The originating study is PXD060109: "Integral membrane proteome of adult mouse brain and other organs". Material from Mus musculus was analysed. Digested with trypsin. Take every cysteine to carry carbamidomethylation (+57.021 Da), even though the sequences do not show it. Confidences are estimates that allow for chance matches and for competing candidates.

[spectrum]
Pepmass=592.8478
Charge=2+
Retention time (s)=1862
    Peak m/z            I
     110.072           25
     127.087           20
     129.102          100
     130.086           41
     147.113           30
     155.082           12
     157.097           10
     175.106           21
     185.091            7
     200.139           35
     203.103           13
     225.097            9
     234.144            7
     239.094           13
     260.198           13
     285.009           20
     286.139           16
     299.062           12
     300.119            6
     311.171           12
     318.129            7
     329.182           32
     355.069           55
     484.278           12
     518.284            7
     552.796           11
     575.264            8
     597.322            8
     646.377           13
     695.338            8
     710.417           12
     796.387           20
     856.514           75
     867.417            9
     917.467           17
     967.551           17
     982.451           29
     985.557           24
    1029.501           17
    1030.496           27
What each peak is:
y1 147.113
y2 260.198
y4 518.284
y5 646.377
y7 856.514
y8 985.557
b2 200.139
b3 329.182
y1-H2O 129.102
y1-NH3 130.086
y8-H2O 967.551
y8-H2O++ 484.278
b3-H2O 311.171
internal-PIKEE 597.322
Putative peptide: AKEPIKEELK [firm]
Formula: C53H93N13O17
Calculated mass: 1183.6812 Da
Precursor mass error: -0.2 ppm
Explained intensity: 50%
Measured neutral mass: 1183.681 Da
Stretches of unproven order: A1-K2, P4-I5